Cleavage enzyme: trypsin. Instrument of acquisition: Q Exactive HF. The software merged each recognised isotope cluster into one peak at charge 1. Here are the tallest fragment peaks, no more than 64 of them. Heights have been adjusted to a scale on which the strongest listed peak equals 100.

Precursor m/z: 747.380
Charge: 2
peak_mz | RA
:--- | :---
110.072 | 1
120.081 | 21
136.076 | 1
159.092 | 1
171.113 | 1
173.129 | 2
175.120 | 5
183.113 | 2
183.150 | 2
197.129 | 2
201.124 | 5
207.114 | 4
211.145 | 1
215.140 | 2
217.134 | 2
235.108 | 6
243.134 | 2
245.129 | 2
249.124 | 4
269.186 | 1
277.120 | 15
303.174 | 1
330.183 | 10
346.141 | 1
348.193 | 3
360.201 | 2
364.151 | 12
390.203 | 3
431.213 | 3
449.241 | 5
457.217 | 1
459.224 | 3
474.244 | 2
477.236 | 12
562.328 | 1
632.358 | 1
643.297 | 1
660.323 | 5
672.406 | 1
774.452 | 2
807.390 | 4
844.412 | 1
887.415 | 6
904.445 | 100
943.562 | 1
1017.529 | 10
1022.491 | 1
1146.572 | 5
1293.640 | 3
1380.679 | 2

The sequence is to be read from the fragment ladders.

Given a precursor m/z of 747.380 and a charge of 2+, the neutral mass equals 1492.745 Da.

y series, read from the C-terminus, beginning at water plus a proton (19.018):
y1 175.120: +156.102 = R
y3 360.201: +185.081 = a mass that would fit A + N, or G + Q
y4 474.244: +114.043 = N
y5 660.323: +186.079 = W
y6 807.390: +147.067 = F
y7 904.445: +97.055 = P
y8 1017.529: +113.084 = L/I
y9 1146.572: +129.043 = E
y10 1293.640: +147.068 = F
y11 1380.679: +87.039 = S
Last y ion to whole peptide (MH+): 113.07 = L/I

b ions read from the N-terminal end; the starting point is a proton (1.007):
b2 201.124: +200.117 = a mass that would fit L/I + S, or T + V
b3 348.193: +147.069 = F
b4 477.236: +129.043 = E

Together the steps give LSFELPFWN<gap 185.081>R, with each open stretch written as its mass. Each L may be isoleucine.

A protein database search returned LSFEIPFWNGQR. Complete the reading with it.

185.081 Da is GQ, whose residues add up to 185.080.
Peptide mass: 1492.746 Da (calculated).

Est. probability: 0.99
Peak annotations:
* 175.120 = y1
* 360.201 = y3
* 474.244 = y4
* 660.323 = y5
* 807.390 = y6
* 904.445 = y7
* 1017.529 = y8
* 1146.572 = y9
* 1293.640 = y10
* 1380.679 = y11
* 201.124 = b2
* 348.193 = b3
* 477.236 = b4
* 457.217 = y4-NH3
* 643.297 = y5-NH3
* 887.415 = y7-NH3
* 183.113 = b2-H2O
* 330.183 = b3-H2O
* 459.224 = b4-H2O
* 173.129 = a2
* 449.241 = a4
* 183.150 = int. IP-CO
* 207.114 = int. SF-CO
* 211.145 = int. IP
* 215.140 = int. EI-CO
* 217.134 = int. PF-CO
* 235.108 = int. SF
* 243.134 = int. EI
* 245.129 = int. PF
* 249.124 = int. FE-CO
* 277.120 = int. FE
* 346.141 = int. SFE-H2O
* 364.151 = int. SFE
* 390.203 = int. FEI
* 120.081 = immonium F
* 159.092 = immonium W